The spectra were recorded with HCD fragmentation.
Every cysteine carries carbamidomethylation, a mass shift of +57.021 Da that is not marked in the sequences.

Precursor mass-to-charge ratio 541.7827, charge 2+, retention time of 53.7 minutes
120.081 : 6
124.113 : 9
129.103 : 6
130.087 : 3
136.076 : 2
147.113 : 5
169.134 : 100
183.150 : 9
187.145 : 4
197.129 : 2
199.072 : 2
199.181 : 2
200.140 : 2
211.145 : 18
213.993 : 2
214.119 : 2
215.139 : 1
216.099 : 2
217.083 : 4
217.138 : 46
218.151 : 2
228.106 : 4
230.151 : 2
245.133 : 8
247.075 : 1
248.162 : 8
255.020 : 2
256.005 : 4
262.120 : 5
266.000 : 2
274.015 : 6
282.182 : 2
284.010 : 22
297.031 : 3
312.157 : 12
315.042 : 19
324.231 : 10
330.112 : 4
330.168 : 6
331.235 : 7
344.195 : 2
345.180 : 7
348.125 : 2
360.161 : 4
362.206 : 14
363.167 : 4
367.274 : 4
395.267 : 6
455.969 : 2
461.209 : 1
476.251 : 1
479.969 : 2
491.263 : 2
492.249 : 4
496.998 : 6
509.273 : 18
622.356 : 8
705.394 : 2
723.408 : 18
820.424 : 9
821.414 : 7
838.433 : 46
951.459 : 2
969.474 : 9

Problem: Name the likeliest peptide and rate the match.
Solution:
1. LMDTLFNTK (confidence 99%)

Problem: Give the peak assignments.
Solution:
| m/z | ion |
|---|---|
| 147.113 | y1 |
| 248.162 | y2 |
| 362.206 | y3 |
| 509.273 | y4 |
| 622.356 | y5 |
| 723.408 | y6 |
| 838.433 | y7 |
| 969.474 | y8 |
| 245.133 | b2 |
| 360.161 | b3 |
| 461.209 | b4 |
| 129.103 | y1-H2O |
| 130.087 | y1-NH3 |
| 230.151 | y2-H2O |
| 344.195 | y3-H2O |
| 345.180 | y3-NH3 |
| 491.263 | y4-H2O |
| 492.249 | y4-NH3 |
| 705.394 | y6-H2O |
| 820.424 | y7-H2O |
| 821.414 | y7-NH3 |
| 951.459 | y8-H2O |
| 217.138 | a2 |
| 187.145 | internal TL-CO |
| 197.129 | internal TL-H2O |
| 199.072 | internal DT-H2O |
| 215.139 | internal TL |
| 216.099 | internal NT |
| 217.083 | internal DT |
| 247.075 | internal MD |
| 262.120 | internal FN |
| 312.157 | internal DTL-H2O |
| 330.112 | internal MDT-H2O |
| 330.168 | internal DTL |
| 348.125 | internal MDT |
| 363.167 | internal FNT |
| 476.251 | internal TLFN |
| 120.081 | Imm-F |

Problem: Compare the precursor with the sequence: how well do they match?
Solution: The error is +2.8 ppm relative to the theoretical m/z of 541.7812.